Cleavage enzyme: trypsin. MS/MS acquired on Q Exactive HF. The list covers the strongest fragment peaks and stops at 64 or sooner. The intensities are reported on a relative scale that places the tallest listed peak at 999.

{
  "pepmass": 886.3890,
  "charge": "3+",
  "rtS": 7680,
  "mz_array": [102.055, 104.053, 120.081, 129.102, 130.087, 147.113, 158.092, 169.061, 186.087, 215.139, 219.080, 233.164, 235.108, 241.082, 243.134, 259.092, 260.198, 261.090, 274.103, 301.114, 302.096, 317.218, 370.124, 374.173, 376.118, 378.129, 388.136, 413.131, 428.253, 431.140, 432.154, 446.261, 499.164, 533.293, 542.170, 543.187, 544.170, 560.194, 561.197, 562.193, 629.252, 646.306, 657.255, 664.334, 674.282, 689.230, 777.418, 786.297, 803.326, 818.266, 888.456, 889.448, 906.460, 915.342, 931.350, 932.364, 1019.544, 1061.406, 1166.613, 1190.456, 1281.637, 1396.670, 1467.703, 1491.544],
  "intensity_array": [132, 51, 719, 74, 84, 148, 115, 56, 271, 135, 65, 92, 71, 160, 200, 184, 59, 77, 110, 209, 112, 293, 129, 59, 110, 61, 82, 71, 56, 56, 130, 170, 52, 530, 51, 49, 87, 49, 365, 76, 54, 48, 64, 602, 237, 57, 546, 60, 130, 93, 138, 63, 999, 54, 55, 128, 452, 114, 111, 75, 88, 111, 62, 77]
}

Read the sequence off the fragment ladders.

The precursor is at m/z 886.3890, its charge is 3+, and its neutral mass is 2656.145 Da.

For the y series, read from the C-terminus and start from water plus a proton (19.018):
y1 147.113: +128.095 = K
y2 260.198: +113.085 = L/I
y3 317.218: +57.020 = G
y4 446.261: +129.043 = E
y5 533.293: +87.032 = S
y6 664.334: +131.041 = M
y7 777.418: +113.084 = L/I
y8 906.460: +129.042 = E
y9 1019.544: +113.084 = L/I
y10 1166.613: +147.069 = F
y11 1281.637: +115.024 = D
y12 1396.670: +115.033 = D
y13 1467.703: +71.033 = A
The last y ion falls 1189.45 short of MH+, which corresponds to an unassigned stretch

b series, N-terminal residue first, counted from a proton (1.007):
b2 186.087: +185.080 = a gap, perhaps A + N, or G + Q
b3 301.114: +115.027 = D
b4 432.154: +131.040 = M
b5 561.197: +129.043 = E
b6 674.282: +113.085 = L/I
b7 803.326: +129.044 = E
b8 932.364: +129.038 = E
b9 1061.406: +129.042 = E
b10 1190.456: +129.050 = E
b ion 1491.544: +301.088 = a gap, perhaps D + W

Together the steps give [gap 185.080]DMELEEEEADDFLELMSEGLK, with each open stretch written as its mass. L = Leu or Ile.

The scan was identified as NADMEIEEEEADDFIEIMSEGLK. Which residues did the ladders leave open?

The gap of 185.080 is NA, calculated 185.080.
Calculated mass 2656.141 Da; observed 2656.145 Da.

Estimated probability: 99%
Fragment ions: 102.06 (E immonium), 104.05 (M immonium), 120.08 (F immonium), 129.10 (y1-H2O), 130.09 (y1-NH3), 147.11 (y1), 158.09 (a2), 169.06 (b2-NH3), 186.09 (b2), 215.14 (internal EI-CO), 219.08 (internal MS), 241.08 (internal EE-H2O), 243.13 (internal EI), 259.09 (internal EE), 260.20 (y2), 261.09 (internal ME), 274.10 (internal SEG), 301.11 (b3), 302.10 (internal ADD), 317.22 (y3), 370.12 (internal EEE-H2O), 374.17 (internal MEI), 376.12 (internal DME), 378.13 (internal DDF), 388.14 (internal EEE), 428.25 (y4-H2O), 431.14 (internal EADD), 432.15 (b4), 446.26 (y4), 533.29 (y5), 543.19 (b5-H2O), 544.17 (b5-NH3), 561.20 (b5), 657.26 (b6-NH3), 664.33 (y6), 674.28 (b6), 777.42 (y7), 786.30 (b7-NH3), 803.33 (b7), 888.46 (y8-H2O), 906.46 (y8), 915.34 (b8-NH3), 932.36 (b8), 1019.54 (y9), 1061.41 (b9), 1166.61 (y10), 1190.46 (b10), 1281.64 (y11), 1396.67 (y12), 1467.70 (y13), 1491.54 (b13)